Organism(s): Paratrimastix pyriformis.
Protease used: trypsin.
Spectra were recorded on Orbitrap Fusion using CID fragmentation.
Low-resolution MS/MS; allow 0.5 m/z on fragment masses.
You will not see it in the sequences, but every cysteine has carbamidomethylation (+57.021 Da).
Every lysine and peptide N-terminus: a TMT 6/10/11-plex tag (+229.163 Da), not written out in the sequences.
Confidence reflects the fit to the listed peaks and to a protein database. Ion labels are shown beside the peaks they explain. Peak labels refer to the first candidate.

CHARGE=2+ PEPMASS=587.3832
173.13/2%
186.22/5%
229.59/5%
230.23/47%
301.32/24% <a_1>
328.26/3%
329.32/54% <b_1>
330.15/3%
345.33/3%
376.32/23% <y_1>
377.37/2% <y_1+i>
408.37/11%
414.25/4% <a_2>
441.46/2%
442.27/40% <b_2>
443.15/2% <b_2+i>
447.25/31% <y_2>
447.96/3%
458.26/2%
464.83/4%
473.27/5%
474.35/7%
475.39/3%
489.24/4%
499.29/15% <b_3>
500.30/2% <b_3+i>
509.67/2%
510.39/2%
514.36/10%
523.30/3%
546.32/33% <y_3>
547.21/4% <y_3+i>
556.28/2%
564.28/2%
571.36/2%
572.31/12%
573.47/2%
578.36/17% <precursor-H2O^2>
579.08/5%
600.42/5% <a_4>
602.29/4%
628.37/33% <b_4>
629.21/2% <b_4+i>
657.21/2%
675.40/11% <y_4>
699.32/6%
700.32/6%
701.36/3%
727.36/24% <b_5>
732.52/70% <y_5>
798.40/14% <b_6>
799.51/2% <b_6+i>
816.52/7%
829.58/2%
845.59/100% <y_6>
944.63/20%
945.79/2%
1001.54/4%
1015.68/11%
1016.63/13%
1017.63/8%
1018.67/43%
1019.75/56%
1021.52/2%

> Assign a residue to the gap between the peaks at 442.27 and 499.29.
Measured gap 57.02 versus residue mass 57.02: a match to glycine (G).

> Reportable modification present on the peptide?
No.

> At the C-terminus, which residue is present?
Lysine, written K.

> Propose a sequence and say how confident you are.
VLGEVAK 0.90 or VIGEVAK 0.05

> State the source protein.
Eukaryotic translation initiation factor 3 subunit H (PAPYR_3760, A0ABQ8ULH4), residues 14 to 20; it is shared, with other genes numbering 12.

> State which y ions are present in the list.
y1, y2, y3, y4, y5 and y6.

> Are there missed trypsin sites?
No site was missed.